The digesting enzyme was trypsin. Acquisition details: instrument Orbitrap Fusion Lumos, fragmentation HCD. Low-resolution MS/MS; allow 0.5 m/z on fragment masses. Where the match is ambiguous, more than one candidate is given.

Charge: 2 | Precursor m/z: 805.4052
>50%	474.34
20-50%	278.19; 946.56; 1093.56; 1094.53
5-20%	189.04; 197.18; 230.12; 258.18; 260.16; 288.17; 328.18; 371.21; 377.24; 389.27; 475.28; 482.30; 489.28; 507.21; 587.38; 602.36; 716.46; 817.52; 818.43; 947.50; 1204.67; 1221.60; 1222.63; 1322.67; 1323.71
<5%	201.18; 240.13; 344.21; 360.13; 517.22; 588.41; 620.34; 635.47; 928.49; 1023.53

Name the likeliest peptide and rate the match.
MGVTQFETEIPVMK
Reliability: confident, 99%
Runners-up: n/a

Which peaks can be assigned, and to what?
b2: 189.04
y2: 278.19
b3: 288.17
y3-NH3: 360.13
b4-H2O: 371.21
y3: 377.24
b4: 389.27
y4: 474.34
y4 M+1: 475.28
a5: 489.28
b5: 517.22
y5: 587.38
y5 M+1: 588.41
y10-H2O++: 602.36
y6: 716.46
y7: 817.52
y7 M+1: 818.43
y8-H2O: 928.49
y8: 946.56
y8 M+1: 947.50
b9: 1023.53
y9: 1093.56
y9 M+1: 1094.53
y10-NH3: 1204.67
y10: 1221.60
y10 M+1: 1222.63
y11: 1322.67
y11 M+1: 1323.71

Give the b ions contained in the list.
b2, b3, b4, b5 and b9.

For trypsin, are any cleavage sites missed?
None.

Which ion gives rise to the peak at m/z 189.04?
You are looking at b2 at m/z 189.04, which corresponds to the first 2 residues (MG), charge 1+.

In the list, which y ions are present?
y2, y3, y4, y5, y6, y7, y8, y9, y10 and y11.